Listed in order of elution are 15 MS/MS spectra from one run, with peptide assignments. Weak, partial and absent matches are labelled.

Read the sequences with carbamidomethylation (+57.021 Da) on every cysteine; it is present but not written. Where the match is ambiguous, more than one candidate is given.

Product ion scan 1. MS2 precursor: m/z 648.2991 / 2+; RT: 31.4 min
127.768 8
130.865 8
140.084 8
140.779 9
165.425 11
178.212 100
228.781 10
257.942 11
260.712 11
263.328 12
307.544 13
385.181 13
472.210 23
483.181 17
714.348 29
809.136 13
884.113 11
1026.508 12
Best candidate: (pyro)-QDQQVK(gg)HCR
Conf.: 0.90
Calculated monoisotopic mass: 1294.5837 Da
Share of listed intensity explained: 22%
Bonds covered: 3 of 8
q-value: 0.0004
Protein match: E3 ubiquitin-protein ligase TRIM65 (TRIM65, Q6PJ69)
Order not shown by the fragments: Q1-Q4, H7-R9
Explained peaks:
  472.210 y3
  483.181 b4
  714.348 y4

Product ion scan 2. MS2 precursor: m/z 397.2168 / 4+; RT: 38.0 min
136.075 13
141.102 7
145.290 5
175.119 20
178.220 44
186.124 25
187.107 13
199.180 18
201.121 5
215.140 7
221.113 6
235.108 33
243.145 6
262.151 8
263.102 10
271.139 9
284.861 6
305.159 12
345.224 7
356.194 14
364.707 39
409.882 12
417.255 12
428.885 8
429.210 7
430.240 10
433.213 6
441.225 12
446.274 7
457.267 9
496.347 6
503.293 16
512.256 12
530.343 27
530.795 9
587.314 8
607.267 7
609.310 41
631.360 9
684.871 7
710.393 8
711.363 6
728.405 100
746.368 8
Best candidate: LIELK(gg)EHPAHER
Conf.: 0.90
Calculated monoisotopic mass: 1584.8372 Da
Share of listed intensity explained: 18%
Bonds covered: 5 of 11
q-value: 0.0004
Protein match: Coatomer subunit beta (COPB1, P53618)
Order not shown by the fragments: L1-E6, H10-E11
Explained peaks:
  175.119 y1
  199.180 a2
  221.113 y3^2+
  305.159 y5^2+
  512.256 y4
  609.310 y5
  746.368 y6

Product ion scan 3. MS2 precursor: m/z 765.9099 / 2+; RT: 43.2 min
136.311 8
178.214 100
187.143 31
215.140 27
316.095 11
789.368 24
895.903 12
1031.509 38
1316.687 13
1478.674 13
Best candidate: TLATIK(gg)EQNGDVK
Conf.: 0.90
Calculated monoisotopic mass: 1529.8049 Da
Share of listed intensity explained: 48%
Bonds covered: 3 of 12
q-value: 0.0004
Protein match: 26S proteasome non-ATPase regulatory subunit 12 (PSMD12, O00232)
Order not shown by the fragments: T1-L2, A3-I5, E7-K13
Explained peaks:
  187.143 a2
  215.140 b2
  789.368 y7
  1031.509 y8
  1316.687 y11

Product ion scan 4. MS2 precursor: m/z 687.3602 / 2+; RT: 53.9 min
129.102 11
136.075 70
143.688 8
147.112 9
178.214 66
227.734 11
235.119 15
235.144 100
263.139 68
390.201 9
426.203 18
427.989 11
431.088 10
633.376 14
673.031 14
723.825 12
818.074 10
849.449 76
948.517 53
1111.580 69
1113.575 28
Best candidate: VYYVSEK(gg)IMK
Conf.: 0.98
Calculated monoisotopic mass: 1372.7061 Da
Share of listed intensity explained: 72%
Bonds covered: 5 of 9
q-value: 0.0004
Protein match: 60S ribosome subunit biogenesis protein NIP7 homolog (NIP7, Q9Y221)
Order not shown by the fragments: V1-Y2, S5-E6, K7-M9
Explained peaks:
  129.102 y1-H2O
  136.075 Y immonium
  147.112 y1
  235.144 a2
  263.139 b2
  426.203 b3
  633.376 y4
  849.449 y6
  948.517 y7
  1111.580 y8

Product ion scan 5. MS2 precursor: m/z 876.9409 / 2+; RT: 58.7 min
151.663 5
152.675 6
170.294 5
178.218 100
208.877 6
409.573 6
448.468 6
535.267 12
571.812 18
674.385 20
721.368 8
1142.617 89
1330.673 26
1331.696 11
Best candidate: FFQGMPEK(gg)PTTTVR
Conf.: 0.60
Explained peaks:
  571.812 y9^2+
  674.385 y6
  721.368 y12-NH3^2+
  1142.617 y9
  1330.673 y11

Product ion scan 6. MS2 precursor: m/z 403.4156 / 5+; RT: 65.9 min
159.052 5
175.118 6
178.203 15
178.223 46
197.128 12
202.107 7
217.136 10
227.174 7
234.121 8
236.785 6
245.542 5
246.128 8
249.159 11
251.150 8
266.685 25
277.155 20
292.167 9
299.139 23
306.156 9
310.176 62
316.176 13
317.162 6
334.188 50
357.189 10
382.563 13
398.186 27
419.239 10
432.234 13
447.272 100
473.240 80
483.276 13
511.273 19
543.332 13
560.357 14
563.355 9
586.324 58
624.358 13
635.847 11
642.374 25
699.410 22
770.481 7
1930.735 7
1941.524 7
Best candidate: GGK(gg)ICLTDHFKPLWAR
Conf.: 0.90
Calculated monoisotopic mass: 2012.0414 Da
Share of listed intensity explained: 8%
Bonds covered: 6 of 15
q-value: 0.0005
Protein match: Ubiquitin-fold modifier-conjugating enzyme 1 (UFC1, Q9Y3C8)
Order not shown by the fragments: G1-K3, I4-L6, T7-F10, P12-L13, W14-A15
Explained peaks:
  175.118 y1
  357.189 b3
  432.234 y3
  635.847 y10^2+
  642.374 y5
  770.481 y6
Apparently also in the isolation window: M(ox)IHILLYYK (3+), giving y2 310.176, b3 398.186, y3 473.240, b4 511.273, y4 586.324, b5 624.358, y5 699.410

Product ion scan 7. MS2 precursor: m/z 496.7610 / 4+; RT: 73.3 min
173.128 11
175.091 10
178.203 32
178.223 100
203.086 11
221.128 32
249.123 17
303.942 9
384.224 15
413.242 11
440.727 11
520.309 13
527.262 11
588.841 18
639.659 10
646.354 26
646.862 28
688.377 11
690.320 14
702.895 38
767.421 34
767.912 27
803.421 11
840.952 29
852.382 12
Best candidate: MATFEIDEK(gg)RFEIIK
Conf.: 0.80
Could also be: MATFEIDEKRFEIIK(gg) 0.10
Protein match: Insulin-degrading enzyme (IDE, P14735)
Explained peaks, assuming the first:
  175.091 a2
  203.086 b2
  588.841 y8^2+
  646.354 y9^2+
  646.862 y9^2+ isotope
  702.895 y10^2+
  767.421 y11^2+
  840.952 y12^2+

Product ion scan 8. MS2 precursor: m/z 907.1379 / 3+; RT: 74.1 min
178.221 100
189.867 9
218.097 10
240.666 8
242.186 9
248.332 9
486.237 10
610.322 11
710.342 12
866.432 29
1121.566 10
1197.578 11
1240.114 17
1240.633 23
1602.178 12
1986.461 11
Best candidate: LKPGDQLVSVNK(gg)ESMIGVSFEEAK
Conf.: 0.50
Could also be: LK(gg)PGDQLVSVNKESMIGVSFEEAK 0.10
Explained peaks, assuming the first:
  242.186 b2
  610.322 int. PGDQLV
  710.342 y6
  866.432 y8
  1197.578 y11

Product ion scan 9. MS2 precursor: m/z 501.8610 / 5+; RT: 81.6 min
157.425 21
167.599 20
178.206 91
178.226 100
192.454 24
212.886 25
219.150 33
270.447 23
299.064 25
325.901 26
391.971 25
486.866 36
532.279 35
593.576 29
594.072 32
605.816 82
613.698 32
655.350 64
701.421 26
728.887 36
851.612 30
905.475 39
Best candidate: MYKTTPDVIFVFGFRTHFGGGK
Conf.: 0.60
Explained peaks:
  532.279 y10^2+
  605.816 y11^2+
  655.350 y12^2+
  728.887 y13^2+

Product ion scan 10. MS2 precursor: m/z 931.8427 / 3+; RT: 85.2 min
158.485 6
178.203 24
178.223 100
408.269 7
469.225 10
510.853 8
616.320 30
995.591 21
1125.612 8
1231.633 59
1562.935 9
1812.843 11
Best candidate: RLK(gg)AELGIPLEEVPPEEINYLTR
Conf.: 0.60
Explained peaks:
  616.320 y10^2+
  995.591 b8
  1231.633 y10

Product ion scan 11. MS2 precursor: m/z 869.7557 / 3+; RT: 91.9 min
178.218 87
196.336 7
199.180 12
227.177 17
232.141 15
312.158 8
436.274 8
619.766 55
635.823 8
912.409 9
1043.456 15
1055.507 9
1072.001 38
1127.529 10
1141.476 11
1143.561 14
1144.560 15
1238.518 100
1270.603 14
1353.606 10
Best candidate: NEGPLVYIQEIIPGGDCYK(gg)DGR
Conf.: 0.60
Explained peaks:
  199.180 int. II-CO
  227.177 int. II
  232.141 y2
  619.766 y10^2+
  912.409 y6
  1141.476 y9
  1143.561 b10
  1144.560 b10 isotope
  1238.518 y10

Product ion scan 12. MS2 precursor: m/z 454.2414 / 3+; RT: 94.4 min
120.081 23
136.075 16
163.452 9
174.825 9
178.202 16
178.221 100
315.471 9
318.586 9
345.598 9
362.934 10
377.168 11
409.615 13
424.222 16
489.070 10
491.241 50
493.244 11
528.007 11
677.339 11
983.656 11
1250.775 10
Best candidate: YLFIFSVANMR
Conf.: 0.90
Calculated monoisotopic mass: 1359.7009 Da
Share of listed intensity explained: 32%
Bonds covered: 3 of 10
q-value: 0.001
Protein match: mRNA turnover protein 4 homolog (MRTO4, Q9UKD2)
Order not shown by the fragments: Y1-F3, I4-F5, S6-V7, A8-R11
Explained peaks:
  120.081 F immonium
  136.075 Y immonium
  424.222 b3
  491.241 y4
  677.339 y6

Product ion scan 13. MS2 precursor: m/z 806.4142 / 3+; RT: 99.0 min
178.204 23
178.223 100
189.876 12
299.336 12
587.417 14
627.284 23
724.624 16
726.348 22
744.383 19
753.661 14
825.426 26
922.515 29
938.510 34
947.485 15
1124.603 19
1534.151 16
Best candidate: DASFLK(gg)SFPWSVLVVDEAHR
Conf.: 0.90
Calculated monoisotopic mass: 2416.2175 Da
Share of listed intensity explained: 31%
Bonds covered: 5 of 19
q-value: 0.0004
Protein match: Chromodomain-helicase-DNA-binding protein 1-like (CHD1L, Q86WJ1)
Order not shown by the fragments: D1-W10, S11-V12, D16-R20
Explained peaks:
  627.284 y5
  726.348 y6
  825.426 y7
  938.510 y8
  1124.603 y10

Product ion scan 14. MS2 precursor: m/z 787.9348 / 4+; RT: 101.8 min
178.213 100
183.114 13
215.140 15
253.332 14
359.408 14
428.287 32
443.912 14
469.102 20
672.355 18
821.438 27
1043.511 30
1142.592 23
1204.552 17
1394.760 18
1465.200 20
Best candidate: ITTVIQHVFQNLILGSK(gg)VNWAEDPALK
Conf.: 0.90
Calculated monoisotopic mass: 3147.7081 Da
Share of listed intensity explained: 44%
Bonds covered: 7 of 26
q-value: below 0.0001
Protein match: Centromere protein H (CENPH, Q9H3R5)
Order not shown by the fragments: I1-T2, T3-L12, L14-K17, N19-A21, E22-D23, P24-K27
Explained peaks:
  215.140 b2
  428.287 y4
  672.355 y6
  821.438 y14^2+
  1043.511 y9
  1142.592 y10
  1394.760 b12

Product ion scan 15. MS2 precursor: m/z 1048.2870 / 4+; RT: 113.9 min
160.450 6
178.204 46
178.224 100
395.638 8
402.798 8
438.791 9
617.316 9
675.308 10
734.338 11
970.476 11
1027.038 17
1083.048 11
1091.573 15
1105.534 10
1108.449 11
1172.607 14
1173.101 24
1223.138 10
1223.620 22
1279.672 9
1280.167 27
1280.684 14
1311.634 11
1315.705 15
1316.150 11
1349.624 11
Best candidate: TGDYPSLSATDIQVLALTYQLEAEFVGVSHLK(gg)QEPQK
Conf.: 0.50
Could also be: TGDYPSLSATDIQVLALTYQLEAEFVGVSHLKQEPQK(gg) 0.10
Explained peaks, assuming the first:
  734.338 b7
  1027.038 y17^2+
  1172.607 y19^2+
  1173.101 y19^2+ isotope
  1223.138 y20^2+
  1279.672 y21^2+
  1280.167 y21^2+ isotope
  1349.624 b13

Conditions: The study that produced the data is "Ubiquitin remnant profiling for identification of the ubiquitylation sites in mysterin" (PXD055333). The analysed material came from Homo sapiens. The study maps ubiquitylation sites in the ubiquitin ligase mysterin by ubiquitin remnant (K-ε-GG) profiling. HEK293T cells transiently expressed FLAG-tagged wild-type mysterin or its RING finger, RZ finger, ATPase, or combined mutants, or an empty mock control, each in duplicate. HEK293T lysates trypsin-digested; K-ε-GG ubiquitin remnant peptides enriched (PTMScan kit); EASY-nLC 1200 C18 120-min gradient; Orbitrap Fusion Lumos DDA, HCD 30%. Sample details: strain: HEK293T; material: cells; genotype: mysterin RING finger mutant (H4014N) overexpression; extract: K-ε-GG ubiquitin remnant peptide enrichment. The digest was prepared with trypsin. Acquisition: HCD on Orbitrap Fusion Lumos.